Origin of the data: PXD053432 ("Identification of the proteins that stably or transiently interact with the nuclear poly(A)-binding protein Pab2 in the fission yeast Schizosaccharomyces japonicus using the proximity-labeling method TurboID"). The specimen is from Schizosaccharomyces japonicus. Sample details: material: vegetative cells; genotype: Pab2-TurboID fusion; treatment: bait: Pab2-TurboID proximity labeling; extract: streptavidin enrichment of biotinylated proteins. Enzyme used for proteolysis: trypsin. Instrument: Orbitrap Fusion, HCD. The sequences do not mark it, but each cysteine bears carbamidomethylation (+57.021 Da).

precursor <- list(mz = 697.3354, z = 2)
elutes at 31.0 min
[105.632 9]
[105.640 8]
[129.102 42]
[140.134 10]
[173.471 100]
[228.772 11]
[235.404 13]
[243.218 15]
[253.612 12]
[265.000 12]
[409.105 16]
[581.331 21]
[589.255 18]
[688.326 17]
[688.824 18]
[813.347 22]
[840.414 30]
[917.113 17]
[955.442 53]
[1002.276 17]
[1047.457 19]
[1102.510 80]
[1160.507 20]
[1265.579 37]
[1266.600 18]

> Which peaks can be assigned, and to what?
{"581.331": "y5", "840.414": "y8 +SGD", "955.442": "y9 +D", "1102.510": "y10 +F", "1265.579": "y11 +Y", "813.347": "b7", "1047.457": "b9 +YA", "129.102": "y1-H2O", "688.326": "p-H2O++", "688.824": "p-NH3++"}

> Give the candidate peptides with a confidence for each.
KYFDSGDYALSK
Conf.: 99%

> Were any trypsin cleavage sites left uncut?
1 in total, after K1.